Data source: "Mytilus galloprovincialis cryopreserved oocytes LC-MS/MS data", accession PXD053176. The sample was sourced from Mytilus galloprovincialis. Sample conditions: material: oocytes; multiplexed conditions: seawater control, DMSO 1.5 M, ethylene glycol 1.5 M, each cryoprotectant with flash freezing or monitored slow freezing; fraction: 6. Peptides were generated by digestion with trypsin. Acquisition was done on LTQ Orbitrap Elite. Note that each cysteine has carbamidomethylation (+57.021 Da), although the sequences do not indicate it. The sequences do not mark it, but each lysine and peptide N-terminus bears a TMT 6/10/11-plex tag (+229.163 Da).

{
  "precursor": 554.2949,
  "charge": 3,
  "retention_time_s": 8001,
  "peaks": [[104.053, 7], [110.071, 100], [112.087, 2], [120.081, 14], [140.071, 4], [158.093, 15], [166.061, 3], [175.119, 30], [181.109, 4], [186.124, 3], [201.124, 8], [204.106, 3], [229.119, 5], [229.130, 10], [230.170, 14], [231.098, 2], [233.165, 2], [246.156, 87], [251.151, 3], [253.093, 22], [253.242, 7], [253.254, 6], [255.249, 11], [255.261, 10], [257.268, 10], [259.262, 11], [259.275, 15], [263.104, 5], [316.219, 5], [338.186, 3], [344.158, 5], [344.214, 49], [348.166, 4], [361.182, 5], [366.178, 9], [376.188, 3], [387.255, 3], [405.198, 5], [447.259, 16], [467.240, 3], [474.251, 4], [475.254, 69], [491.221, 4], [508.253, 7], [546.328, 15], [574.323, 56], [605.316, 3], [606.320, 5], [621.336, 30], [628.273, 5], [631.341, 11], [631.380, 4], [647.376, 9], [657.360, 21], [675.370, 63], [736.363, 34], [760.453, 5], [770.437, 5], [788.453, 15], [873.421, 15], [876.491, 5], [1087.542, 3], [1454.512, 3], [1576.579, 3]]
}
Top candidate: NMVTLHDLFDAR
Conf.: 0.99
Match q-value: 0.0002 | Protein match: Small ribosomal subunit protein uS2m (MGAL_10B036326, A0A8B6HTW9) | Organism: Mytilus galloprovincialis | Precursor neutral mass: 1659.863 Da | Order not shown by the fragments: none
Assignments:
175.12 y(1)+
246.16 y(2)+
361.18 y(3)+
508.25 y(4)+
621.34 y(5)+
736.36 y(6)+
873.42 y(7)+
344.21 b(1)+
475.25 b(2)+
574.32 b(3)+
675.37 b(4)+
788.45 b(5)+
158.09 y(1)-NH3+
229.13 y(2)-NH3+
344.16 y(3)-NH3+
491.22 y(4)-NH3+
657.36 b(4)-H2O+
770.44 b(5)-H2O+
316.22 a(1)+
447.26 a(2)+
546.33 a(3)+
647.38 a(4)+
201.12 int. VT
229.12 int. DL
251.15 int. LH
253.09 int. HD
263.10 int. FD
366.18 int. LHD
376.19 int. DLF
104.05 imm. M
110.07 imm. H
112.09 imm. R-NH3
120.08 imm. F
230.17 intact tag